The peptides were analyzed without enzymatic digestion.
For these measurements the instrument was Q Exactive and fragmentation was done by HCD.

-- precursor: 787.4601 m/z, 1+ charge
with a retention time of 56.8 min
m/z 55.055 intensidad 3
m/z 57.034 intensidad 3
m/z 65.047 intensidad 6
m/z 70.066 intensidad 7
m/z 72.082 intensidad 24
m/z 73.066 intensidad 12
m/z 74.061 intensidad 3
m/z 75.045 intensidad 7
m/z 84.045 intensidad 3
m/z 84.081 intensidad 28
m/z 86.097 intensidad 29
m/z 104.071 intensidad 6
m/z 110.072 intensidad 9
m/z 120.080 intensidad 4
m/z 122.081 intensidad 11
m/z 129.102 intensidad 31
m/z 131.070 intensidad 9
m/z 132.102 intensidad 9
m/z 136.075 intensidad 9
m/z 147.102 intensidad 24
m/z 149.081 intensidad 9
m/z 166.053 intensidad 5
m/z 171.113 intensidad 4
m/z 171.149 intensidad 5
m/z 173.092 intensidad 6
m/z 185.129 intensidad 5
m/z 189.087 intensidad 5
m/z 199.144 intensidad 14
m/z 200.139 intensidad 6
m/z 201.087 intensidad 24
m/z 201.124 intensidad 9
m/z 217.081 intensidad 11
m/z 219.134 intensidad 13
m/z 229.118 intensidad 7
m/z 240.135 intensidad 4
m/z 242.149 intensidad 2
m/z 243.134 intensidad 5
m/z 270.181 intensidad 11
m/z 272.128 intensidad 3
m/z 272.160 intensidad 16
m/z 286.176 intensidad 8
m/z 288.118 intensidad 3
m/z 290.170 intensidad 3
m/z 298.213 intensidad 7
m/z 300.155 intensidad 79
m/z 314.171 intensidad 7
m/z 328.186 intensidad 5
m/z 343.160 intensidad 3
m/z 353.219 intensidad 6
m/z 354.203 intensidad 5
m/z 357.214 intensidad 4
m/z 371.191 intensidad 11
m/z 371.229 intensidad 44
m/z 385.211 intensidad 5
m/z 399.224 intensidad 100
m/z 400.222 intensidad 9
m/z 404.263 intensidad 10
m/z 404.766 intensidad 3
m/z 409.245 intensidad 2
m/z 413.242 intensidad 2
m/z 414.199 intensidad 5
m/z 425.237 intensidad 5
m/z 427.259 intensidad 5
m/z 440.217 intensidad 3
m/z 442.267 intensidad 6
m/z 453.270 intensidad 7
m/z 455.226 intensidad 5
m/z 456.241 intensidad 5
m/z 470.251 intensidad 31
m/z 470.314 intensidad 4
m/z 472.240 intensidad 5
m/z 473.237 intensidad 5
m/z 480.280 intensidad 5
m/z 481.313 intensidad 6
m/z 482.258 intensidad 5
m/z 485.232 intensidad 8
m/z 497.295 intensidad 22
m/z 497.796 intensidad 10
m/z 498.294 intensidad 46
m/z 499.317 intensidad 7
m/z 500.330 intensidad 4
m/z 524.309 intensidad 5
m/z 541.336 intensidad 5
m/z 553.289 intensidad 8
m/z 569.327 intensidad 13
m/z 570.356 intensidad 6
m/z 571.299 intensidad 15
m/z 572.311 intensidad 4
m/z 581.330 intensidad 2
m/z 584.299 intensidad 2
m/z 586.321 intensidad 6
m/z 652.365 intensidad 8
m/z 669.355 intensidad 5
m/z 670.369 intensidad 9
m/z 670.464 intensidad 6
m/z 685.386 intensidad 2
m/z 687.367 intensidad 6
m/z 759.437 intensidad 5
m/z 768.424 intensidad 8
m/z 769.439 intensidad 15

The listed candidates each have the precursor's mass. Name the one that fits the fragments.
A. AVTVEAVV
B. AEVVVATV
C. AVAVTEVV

Candidate B. A count of matched b and y ions gives 5 for A, 8 for B and 5 for C.

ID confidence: 99%
Fragment annotation: b4 399.224; b3 300.155; b5 498.294; y4-18 371.229; b2 201.087; imm V 72.082; a3 272.160; precursor-18 769.439; y2 219.134; b6 569.327; int VVA 270.181; b7 670.369; y2-18 201.124; b7-18 652.365; int VVV 298.213; a2 173.092; int EVV 328.186; b5-18 480.280; a6 541.336; imm E-18 84.045; y3 290.170; imm T 74.061